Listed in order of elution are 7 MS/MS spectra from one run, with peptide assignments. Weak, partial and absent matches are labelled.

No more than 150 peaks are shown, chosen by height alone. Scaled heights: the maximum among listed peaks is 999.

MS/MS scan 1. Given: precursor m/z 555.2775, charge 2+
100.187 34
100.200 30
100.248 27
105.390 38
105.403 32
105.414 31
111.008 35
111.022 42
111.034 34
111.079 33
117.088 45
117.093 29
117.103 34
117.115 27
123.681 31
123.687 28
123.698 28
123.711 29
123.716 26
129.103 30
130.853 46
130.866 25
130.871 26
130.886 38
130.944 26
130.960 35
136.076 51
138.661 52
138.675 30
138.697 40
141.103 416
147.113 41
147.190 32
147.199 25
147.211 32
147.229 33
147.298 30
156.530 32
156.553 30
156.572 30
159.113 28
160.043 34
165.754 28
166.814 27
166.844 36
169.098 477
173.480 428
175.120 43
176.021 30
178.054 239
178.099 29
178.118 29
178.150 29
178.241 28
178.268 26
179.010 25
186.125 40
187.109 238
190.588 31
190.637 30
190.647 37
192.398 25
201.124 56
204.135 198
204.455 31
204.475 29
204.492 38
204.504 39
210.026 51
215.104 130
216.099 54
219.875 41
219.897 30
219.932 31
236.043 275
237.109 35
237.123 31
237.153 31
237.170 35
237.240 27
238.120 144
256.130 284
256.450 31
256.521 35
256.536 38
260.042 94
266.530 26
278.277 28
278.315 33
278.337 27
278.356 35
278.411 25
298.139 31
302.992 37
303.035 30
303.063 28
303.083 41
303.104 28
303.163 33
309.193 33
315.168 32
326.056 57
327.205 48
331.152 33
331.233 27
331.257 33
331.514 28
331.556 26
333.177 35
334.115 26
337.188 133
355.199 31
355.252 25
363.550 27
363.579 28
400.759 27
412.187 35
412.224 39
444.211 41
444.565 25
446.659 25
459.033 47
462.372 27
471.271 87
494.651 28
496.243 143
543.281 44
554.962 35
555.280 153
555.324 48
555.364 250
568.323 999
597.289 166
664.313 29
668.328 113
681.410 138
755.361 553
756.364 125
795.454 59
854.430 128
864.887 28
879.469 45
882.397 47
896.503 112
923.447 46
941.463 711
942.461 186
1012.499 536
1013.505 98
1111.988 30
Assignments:
y1 +K	147.113
b5	444.211
b6 +V	543.281
y1-18	129.103
prec^2	555.280
imm Y	136.076
Putative IDs: {"ASLGDVEQYK": 0.90}
Molecular formula: C48H76N12O18; Precursor mass error: +0.4 ppm; Backbone bonds with an ion: 3 of 9; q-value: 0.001

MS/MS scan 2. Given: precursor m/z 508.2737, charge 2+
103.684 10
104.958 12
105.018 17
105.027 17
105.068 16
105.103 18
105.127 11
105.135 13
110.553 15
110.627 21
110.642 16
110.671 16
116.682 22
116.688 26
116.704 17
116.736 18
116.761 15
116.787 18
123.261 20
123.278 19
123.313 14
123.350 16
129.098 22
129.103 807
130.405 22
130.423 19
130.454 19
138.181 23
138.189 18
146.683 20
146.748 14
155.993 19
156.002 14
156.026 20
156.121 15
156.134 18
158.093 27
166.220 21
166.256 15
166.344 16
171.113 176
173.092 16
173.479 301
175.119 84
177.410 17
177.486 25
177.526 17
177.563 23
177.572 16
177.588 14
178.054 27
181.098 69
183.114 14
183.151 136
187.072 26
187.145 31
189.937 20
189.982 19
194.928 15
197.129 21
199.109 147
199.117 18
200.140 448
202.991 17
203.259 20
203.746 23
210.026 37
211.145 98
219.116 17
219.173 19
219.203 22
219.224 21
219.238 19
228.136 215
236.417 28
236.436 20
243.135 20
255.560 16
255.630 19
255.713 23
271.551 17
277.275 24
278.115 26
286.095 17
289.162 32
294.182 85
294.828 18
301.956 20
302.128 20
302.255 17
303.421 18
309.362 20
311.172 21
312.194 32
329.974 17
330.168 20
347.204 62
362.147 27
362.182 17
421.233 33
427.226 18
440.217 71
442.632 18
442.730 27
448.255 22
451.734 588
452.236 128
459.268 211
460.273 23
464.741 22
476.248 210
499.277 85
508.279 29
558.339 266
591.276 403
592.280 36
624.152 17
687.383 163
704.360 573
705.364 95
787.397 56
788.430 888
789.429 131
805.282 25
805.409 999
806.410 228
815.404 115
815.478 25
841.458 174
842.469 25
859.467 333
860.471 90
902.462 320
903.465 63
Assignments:
y1 +R	175.119
y3 +TA	347.204
y4 +E	476.248
y5 +D	591.276
y6 +L	704.360
y7 +T	805.409
y8 +P	902.462
y8^2	451.734
b2 +LP	211.145
b3 +T	312.194
y1-17	158.093
y7-18	787.397
y8-18^2	442.730
b3-18	294.182
a2	183.151
prec-18^2	499.277
prec^2	508.279
internal TLD	330.168
y8^2 isotope	452.236
y5 isotope	592.280
y6 isotope	705.364
y7 isotope	806.410
y8 isotope	903.465
Putative IDs: {"LPTLDETAR": 0.99}
Molecular formula: C43H74N12O16; Precursor mass error: -1.7 ppm; Backbone bonds with an ion: 7 of 8; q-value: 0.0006

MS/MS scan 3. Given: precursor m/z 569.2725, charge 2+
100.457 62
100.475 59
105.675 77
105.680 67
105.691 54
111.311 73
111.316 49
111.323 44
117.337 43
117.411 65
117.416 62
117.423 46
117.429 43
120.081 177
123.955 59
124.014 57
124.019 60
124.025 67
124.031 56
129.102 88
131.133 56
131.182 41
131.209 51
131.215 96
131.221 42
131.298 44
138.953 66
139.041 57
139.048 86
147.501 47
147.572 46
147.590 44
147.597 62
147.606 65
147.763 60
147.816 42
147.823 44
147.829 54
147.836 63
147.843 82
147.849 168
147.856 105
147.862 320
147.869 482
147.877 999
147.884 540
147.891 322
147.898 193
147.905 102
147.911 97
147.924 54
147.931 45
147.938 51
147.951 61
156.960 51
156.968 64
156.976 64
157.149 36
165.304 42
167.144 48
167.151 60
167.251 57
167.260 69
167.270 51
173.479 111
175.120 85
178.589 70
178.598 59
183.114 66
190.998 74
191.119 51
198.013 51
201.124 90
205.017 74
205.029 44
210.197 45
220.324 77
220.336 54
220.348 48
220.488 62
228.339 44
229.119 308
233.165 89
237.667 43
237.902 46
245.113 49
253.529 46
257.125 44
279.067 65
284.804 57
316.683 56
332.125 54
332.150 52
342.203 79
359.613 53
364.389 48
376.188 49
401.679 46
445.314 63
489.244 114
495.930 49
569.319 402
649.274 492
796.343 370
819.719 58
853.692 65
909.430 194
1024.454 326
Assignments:
y1 +R	175.120
y5	489.244
y6 +C(cam)	649.274
y7 +F	796.343
y8 +L	909.430
y9 +D	1024.454
b2 +ID	229.119
b3 +L	342.203
a2	201.124
internal DLF	376.188
imm F	120.081
Putative IDs: {"IDLFC(cam)GAGER": 0.99}
Molecular formula: C48H76N14O16S; Precursor mass error: +1.8 ppm; Backbone bonds with an ion: 6 of 9; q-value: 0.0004

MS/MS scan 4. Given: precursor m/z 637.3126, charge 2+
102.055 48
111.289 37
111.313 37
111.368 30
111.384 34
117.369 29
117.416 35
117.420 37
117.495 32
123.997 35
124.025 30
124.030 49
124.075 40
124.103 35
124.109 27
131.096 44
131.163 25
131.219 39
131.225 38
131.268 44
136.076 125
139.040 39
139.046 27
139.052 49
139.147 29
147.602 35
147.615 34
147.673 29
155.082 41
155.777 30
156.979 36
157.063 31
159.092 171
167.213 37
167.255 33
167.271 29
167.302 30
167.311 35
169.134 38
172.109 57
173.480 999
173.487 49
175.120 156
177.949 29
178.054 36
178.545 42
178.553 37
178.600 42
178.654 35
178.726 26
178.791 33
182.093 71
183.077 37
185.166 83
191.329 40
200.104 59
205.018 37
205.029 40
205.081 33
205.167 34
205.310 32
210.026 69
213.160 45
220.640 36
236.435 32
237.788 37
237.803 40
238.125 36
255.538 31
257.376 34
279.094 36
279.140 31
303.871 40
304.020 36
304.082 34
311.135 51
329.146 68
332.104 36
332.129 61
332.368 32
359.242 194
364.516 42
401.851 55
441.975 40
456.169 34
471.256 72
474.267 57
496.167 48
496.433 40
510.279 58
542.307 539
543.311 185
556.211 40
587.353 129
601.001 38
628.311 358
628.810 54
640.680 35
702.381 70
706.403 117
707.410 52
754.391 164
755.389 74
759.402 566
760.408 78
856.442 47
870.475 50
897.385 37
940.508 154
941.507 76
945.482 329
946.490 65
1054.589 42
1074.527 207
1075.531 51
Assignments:
y1 +R	175.120
y3 +AL	359.242
y4 +D	474.267
y5 +I	587.353
y6 +D	702.381
y7 +G	759.402
y8 +W	945.482
y9 +E	1074.527
b2 +QA	200.104
b3 +E	329.146
b2-18	182.093
b2-17	183.077
b3-18	311.135
b8-18	897.385
a2	172.109
prec-18^2	628.311
imm E	102.055
imm W	159.092
prec-18^2 isotope	628.810
y7 isotope	760.408
y8 isotope	946.490
y9 isotope	1075.531
Putative IDs: {"QAEWGDIDALR": 0.99}
Molecular formula: C55H84N16O19; Precursor mass error: +0.6 ppm; Backbone bonds with an ion: 8 of 10; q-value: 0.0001
Probable co-eluting peptide: RPQQPVYAITPDPAAQR [z=3] - b4 510.279, y5 542.307, b6 706.403, y7 754.391, b8 940.508

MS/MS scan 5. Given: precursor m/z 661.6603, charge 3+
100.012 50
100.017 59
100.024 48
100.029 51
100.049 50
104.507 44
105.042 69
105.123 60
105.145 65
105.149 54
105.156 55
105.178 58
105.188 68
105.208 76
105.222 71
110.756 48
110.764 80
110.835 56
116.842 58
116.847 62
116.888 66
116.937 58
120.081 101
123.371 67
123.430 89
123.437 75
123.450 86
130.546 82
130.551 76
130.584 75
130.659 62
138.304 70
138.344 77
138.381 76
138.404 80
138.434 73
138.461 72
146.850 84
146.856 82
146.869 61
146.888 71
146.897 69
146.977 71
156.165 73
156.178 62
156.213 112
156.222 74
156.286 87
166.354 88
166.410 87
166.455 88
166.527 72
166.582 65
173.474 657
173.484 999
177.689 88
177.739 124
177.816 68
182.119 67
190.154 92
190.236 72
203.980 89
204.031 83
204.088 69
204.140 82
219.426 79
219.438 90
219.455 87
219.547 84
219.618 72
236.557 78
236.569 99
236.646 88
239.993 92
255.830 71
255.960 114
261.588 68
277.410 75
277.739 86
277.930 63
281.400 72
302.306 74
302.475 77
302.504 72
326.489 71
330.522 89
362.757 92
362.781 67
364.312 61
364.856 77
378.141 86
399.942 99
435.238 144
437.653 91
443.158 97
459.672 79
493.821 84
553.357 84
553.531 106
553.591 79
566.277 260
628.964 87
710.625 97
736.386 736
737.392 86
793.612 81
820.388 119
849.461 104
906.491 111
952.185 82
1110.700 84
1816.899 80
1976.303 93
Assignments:
y3 +PYR	435.238
y4 +M	566.277
y6 +GI	736.386
y7 +I	849.461
y8 +G	906.491
b8	820.388
imm F	120.081
y6 isotope	737.392
Putative IDs: {"LEQGGSTFAADGIGIMPYR": 0.90}
Molecular formula: C87H135N23O28S; Precursor mass error: +1.2 ppm; Backbone bonds with an ion: 6 of 18; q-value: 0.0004

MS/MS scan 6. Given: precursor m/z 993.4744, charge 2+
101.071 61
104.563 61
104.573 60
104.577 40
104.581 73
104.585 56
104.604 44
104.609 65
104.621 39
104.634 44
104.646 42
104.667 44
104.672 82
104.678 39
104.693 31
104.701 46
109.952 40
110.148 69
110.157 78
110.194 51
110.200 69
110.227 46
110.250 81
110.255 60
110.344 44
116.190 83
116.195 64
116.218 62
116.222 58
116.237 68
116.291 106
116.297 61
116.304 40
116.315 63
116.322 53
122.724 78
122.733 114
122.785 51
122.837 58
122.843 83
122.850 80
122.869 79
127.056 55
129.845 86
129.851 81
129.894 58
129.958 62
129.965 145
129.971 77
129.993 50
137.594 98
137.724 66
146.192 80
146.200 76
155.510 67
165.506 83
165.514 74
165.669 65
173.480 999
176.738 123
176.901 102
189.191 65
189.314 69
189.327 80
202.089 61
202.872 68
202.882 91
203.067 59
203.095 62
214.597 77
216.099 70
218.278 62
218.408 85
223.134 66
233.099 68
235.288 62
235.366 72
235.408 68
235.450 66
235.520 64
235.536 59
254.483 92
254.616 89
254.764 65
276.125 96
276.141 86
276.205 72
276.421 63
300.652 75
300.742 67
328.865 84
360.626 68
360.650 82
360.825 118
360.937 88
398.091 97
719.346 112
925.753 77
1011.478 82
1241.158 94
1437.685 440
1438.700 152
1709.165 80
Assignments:
y8	1011.478
y12	1437.685
y12^2	719.346
imm Q	101.071
y12 isotope	1438.700
Putative IDs: {"VASQYPDITFLHC(cam)SGYK": 0.60}

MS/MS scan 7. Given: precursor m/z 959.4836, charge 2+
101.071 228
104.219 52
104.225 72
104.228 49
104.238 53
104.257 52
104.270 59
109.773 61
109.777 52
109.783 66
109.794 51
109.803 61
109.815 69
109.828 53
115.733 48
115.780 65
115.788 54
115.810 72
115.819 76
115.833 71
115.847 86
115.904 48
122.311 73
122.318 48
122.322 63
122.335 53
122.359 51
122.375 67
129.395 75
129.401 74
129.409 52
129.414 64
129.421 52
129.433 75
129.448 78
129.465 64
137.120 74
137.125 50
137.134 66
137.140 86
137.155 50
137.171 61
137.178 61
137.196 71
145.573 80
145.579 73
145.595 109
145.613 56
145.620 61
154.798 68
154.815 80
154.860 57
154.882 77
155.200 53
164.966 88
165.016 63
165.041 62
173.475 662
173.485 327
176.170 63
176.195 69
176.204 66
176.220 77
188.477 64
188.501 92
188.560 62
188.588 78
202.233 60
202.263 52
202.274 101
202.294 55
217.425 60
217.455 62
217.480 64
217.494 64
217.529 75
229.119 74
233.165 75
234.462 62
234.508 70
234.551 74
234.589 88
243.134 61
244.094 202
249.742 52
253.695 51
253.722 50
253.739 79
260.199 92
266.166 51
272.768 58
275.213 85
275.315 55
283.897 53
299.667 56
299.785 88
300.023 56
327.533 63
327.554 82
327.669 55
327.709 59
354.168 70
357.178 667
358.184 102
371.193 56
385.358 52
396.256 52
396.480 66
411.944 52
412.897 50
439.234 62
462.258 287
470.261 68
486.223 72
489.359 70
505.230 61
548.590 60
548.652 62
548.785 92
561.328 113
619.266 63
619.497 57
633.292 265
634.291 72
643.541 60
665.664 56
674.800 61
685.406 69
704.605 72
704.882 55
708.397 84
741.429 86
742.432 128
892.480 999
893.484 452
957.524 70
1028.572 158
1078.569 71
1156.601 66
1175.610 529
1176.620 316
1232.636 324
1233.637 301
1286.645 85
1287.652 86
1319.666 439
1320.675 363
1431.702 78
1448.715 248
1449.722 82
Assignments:
y2 +IK	260.199
y4 +SD	462.258
y5 +V	561.328
y6 +F	708.397
y8 +PS	892.480
y9 +W	1078.569
y10 +P	1175.610
y11 +G	1232.636
y12 +S	1319.666
y13 +E	1448.715
b2 +LD	229.119
b3 +Q	357.178
b4 +L	470.261
y13-17	1431.702
internal QLE	371.193
internal DQLE	486.223
internal PSFVSD	633.292
imm Q	101.071
b3 isotope	358.184
internal PSFVSD isotope	634.291
y8 isotope	893.484
y10 isotope	1176.620
y11 isotope	1233.637
y12 isotope	1320.675
y13 isotope	1449.722
Putative IDs: {"LDQLESGPWPSFVSDIK": 0.99}
Molecular formula: C88H132N20O28; Precursor mass error: +0.3 ppm; Backbone bonds with an ion: 12 of 16; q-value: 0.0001

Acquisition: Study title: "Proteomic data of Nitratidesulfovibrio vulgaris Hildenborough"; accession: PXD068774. Species: Nitratidesulfovibrio vulgaris str. Hildenborough. Sample conditions: strain: Hildenborough DSM 644; material: whole cell pellet; treatment: no sulfamethoxazole; dose: 0 µM; medium: hydrogen, acetate, sulfate; time: day 31, late stationary phase; extract: tryptic digest of crude extract. enzyme=trypsin. Precursors were fragmented using HCD; instrument: Orbitrap Fusion.